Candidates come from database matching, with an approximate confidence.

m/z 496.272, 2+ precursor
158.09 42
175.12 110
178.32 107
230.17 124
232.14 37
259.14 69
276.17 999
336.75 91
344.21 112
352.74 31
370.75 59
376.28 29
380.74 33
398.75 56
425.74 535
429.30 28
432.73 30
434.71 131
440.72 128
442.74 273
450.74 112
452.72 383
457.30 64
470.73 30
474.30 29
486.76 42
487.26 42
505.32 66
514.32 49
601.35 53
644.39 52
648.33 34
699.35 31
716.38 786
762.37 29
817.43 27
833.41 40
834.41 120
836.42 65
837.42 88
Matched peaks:
mz,ion
158.09,y1-NH3
175.12,y1
230.17,tag ion
259.14,y2-NH3
276.17,y2
344.21,b1
429.30,a2
457.30,b2
487.26,precursor-H2O 2+
514.32,b3
601.35,b4
648.33,y6
699.35,b5-NH3
716.38,b5
817.43,b6
Matches:
1. [TMT6plex]-NLGSDTR - near certain
Modifications: a TMT 6/10/11-plex tag on the N-terminus | Elemental formula: C37[13C]4H71N12[15N]O15 | Theoretical neutral mass: 990.5297 Da | Matched intensity: 50% | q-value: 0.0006 | Protein match: Titin (Ttn, A2ASS6) | Location: 29100-29106 | Organism: Mus musculus

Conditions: The sample was prepared from Mus musculus. Recorded for this sample: strain: C57BL/6J; material: quadriceps muscle; extract: TiO2 phosphopeptide enrichment (acetyl-lysine flow-through); sex: female; mixed groups: young, aged, aged + Corylin, pooled reference. Peptides were produced with trypsin as the protease. Acquired on Orbitrap Fusion Lumos.